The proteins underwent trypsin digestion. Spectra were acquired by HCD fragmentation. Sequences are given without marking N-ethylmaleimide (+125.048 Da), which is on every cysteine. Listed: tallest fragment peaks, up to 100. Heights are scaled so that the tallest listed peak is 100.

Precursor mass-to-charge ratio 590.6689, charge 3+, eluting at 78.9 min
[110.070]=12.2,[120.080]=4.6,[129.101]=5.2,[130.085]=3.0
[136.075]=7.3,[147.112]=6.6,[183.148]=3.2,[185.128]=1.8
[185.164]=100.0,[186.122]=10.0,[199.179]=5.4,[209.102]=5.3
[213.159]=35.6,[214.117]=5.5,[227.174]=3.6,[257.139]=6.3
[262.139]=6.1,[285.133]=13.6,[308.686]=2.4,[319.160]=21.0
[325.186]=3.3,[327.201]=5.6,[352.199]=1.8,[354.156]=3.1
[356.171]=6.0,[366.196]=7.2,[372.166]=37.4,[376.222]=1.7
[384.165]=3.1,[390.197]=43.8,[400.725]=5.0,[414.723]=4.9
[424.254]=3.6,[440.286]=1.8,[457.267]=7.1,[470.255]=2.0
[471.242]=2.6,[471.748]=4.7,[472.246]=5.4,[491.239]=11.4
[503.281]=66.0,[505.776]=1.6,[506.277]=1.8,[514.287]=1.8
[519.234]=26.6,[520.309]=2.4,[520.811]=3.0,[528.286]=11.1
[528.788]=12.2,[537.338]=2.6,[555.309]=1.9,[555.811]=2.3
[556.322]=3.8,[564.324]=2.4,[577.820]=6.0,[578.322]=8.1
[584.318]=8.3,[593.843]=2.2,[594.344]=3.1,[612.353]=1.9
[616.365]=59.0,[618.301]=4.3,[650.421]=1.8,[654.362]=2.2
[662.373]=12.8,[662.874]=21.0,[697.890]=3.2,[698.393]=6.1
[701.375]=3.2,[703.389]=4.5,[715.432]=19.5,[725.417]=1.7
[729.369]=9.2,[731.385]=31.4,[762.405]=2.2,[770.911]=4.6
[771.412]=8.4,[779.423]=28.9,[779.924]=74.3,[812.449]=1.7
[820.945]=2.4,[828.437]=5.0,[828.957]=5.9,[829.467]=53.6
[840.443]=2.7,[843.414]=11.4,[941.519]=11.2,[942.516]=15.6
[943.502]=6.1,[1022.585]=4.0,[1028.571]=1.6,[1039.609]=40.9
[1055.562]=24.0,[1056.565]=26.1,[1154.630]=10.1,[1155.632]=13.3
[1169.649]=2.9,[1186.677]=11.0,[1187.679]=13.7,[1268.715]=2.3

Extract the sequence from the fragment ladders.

The precursor at m/z 590.6689 with charge 3+ has a neutral mass of 1768.985 Da.

y ladder as read from the C-terminus, with water plus a proton (19.018) as the base:
y1 147.112: +128.094 = K
y2 262.139: +115.027 = D
y3 319.160: +57.021 = G
y4 390.197: +71.037 = A
y5 503.281: +113.084 = L/I
y6 616.365: +113.084 = L/I
y7 715.432: +99.067 = V
y8 829.467: +114.035 = N
y10 1039.609: +210.142 = perhaps L/I + P (order unknown)
y11 1186.677: +147.068 = F
What remains between the final y ion and the whole peptide (MH+)? 583.32 = residues left unassigned

b ladder as read from the N-terminus, with a proton (1.007) as the base:
b2 213.159: +212.152 = perhaps L/I + V (order unknown)
b3 376.222: +163.063 = Y
b5 584.318: +208.096 = perhaps A + H (order unknown)
b6 731.385: +147.067 = F
b7 828.437: +97.052 = P
b8 941.519: +113.082 = L/I
b9 1055.562: +114.043 = N
b10 1154.630: +99.068 = V

These steps get as far as [212.152 Da]Y[208.096 Da]FPLNVLLAGDK, leaving the gaps open. L = Leu or Ile.

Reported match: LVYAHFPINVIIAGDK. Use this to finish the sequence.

212.152: LV, 212.152 by calculation
208.096: AH, 208.096 by calculation
Peptide mass: 1768.988 Da (calculated).

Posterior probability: 99%
Matched peaks: 147.11 y1, 262.14 y2, 319.16 y3, 390.20 y4, 503.28 y5, 616.37 y6, 308.69 y6 2+, 715.43 y7, 829.47 y8, 1039.61 y10, 520.31 y10 2+, 1186.68 y11, 593.84 y11 2+, 662.37 y12 2+, 697.89 y13 2+, 779.42 y14 2+, 828.96 y15 2+, 213.16 b2, 376.22 b3, 584.32 b5, 731.39 b6, 366.20 b6 2+, 828.44 b7, 414.72 b7 2+, 941.52 b8, 1055.56 b9, 528.29 b9 2+, 1154.63 b10, 577.82 b10 2+, 812.45 b15 2+, 129.10 y1-H2O, 130.09 y1-NH3, 1022.59 y10-NH3, 1169.65 y11-NH3, 770.91 y14-NH3 2+, 185.16 a2, 556.32 a5, 703.39 a6, 185.13 int. IA, 186.12 int. NV-CO, 199.18 int. II-CO, 209.10 int. AH, 214.12 int. NV, 227.17 int. II, 257.14 int. HF-CO, 285.13 int. HF, 325.19 int. PIN, 327.20 int. INV, 356.17 int. AHF, 372.17 int. YAH, 424.25 int. PINV, 440.29 int. INVI, 519.23 int. YAHF, 537.34 int. PINVI, 650.42 int. PINVII, 110.07 immonium H, 120.08 immonium F, 136.08 immonium Y, 520.81 y10 2+ isotope, 528.79 b9 2+ isotope, 578.32 b10 2+ isotope, 594.34 y11 2+ isotope, 771.41 y14-NH3 2+ isotope, 1056.57 b9 isotope, 1155.63 b10 isotope, 1187.68 y11 isotope